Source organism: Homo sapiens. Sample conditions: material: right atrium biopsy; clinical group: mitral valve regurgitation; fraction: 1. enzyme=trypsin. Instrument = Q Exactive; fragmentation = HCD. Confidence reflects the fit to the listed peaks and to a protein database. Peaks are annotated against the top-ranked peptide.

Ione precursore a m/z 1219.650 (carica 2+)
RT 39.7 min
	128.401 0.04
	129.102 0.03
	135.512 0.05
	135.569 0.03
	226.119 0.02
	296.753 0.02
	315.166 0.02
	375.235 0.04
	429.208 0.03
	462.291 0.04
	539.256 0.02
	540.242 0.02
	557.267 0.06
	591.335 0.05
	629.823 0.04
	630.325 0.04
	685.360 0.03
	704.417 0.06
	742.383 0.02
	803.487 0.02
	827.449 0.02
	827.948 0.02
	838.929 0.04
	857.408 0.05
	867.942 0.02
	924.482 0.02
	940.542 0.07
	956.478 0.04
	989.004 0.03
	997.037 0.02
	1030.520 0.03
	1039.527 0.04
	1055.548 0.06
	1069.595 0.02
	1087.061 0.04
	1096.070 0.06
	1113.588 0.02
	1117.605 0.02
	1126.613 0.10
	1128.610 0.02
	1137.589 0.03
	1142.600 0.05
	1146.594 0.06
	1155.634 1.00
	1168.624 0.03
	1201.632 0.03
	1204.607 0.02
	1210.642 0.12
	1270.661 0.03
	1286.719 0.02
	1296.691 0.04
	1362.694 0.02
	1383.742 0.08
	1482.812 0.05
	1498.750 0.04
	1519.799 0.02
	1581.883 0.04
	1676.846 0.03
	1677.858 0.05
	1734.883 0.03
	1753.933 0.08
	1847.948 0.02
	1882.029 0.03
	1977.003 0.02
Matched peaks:
| m/z | ion |
|---|---|
| 462.29 | y4 |
| 591.34 | y5 |
| 704.42 | y6 |
| 803.49 | y7 |
| 940.54 | y8 |
| 1142.60 | y10 |
| 1270.66 | y11 |
| 1482.81 | y13 |
| 1581.88 | y14 |
| 1753.93 | y16 |
| 1882.03 | y17 |
| 1069.60 | y19++ |
| 1126.61 | y20++ |
| 429.21 | b4 |
| 557.27 | b5 |
| 685.36 | b6 |
| 742.38 | b7 |
| 857.41 | b8 |
| 956.48 | b9 |
| 1055.55 | b10 |
| 1168.62 | b11 |
| 1296.69 | b12 |
| 1498.75 | b14 |
| 1734.88 | b16 |
| 867.94 | b16++ |
| 1847.95 | b17 |
| 924.48 | b17++ |
| 1977.00 | b18 |
| 989.00 | b18++ |
| 1039.53 | b19++ |
| 1096.07 | b20++ |
| 1146.59 | b21++ |
| 129.10 | y1-H2O |
| 997.04 | y18-NH3++ |
| 1117.61 | y20-H2O++ |
| 539.26 | b5-H2O |
| 540.24 | b5-NH3 |
| 1030.52 | b19-H2O++ |
| 1087.06 | b20-H2O++ |
| 1137.59 | b21-H2O++ |
| 1210.64 | precursor-H2O++ |
What it could be:
#1 ADNKQKGDVVLQSDHVIETLTK (very high)
PTMs: none
Formula: C104H176N30O37
Share of listed intensity explained: 50%
Bond coverage: 19 of 21
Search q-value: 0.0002
Protein: Unconventional myosin-Ic (MYO1C, O00159)
Precursor neutral mass: 2437.285 Da